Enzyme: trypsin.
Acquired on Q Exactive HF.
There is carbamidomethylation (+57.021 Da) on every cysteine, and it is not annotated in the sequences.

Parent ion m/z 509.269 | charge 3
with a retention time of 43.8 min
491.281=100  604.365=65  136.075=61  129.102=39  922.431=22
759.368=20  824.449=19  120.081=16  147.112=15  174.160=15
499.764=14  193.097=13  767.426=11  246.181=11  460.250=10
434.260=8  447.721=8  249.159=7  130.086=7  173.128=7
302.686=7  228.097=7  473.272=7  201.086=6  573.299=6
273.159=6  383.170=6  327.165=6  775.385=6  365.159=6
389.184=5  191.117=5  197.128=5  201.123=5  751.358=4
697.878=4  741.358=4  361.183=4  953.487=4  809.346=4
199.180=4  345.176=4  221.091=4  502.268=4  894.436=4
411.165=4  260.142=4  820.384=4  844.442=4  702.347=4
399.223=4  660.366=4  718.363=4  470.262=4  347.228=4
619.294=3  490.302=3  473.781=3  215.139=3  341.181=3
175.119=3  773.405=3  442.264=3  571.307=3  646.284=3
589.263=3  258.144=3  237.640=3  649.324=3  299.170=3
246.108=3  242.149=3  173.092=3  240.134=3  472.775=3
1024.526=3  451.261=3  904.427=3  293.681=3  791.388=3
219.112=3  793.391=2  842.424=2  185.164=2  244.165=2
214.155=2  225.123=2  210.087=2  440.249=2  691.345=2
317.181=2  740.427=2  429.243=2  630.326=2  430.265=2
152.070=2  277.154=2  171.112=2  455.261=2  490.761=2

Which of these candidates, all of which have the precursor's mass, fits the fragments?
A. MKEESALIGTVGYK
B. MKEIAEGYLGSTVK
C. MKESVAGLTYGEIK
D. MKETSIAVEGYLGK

(B)

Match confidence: near certain, 99%
Peak annotations:
mz,ion
129.10,y1-H2O
130.09,y1-NH3
136.08,Y immonium
147.11,y1
171.11,LG internal
173.09,AE-CO internal
173.13,TV-CO internal
193.10,GY-CO internal
201.09,AE internal
201.12,TV internal
221.09,GY internal
228.10,GST-H2O internal
240.13,KE-H2O internal
246.11,GST internal
246.18,y2
249.16,YL-CO internal
258.14,KE internal
260.14,b2
277.15,YL internal
293.68,y6-H2O++
302.69,y6++
345.18,GSTV internal
347.23,y3
389.18,b3
434.26,y4
442.26,KEIA internal
473.27,y5-H2O
491.28,y5
502.27,b4
573.30,b5
604.37,y6
697.88,y13++
702.35,b6
741.36,b7-H2O
759.37,b7
767.43,y7
824.45,y8
894.44,a8
904.43,b8-H2O
922.43,b8
953.49,y9
1024.53,y10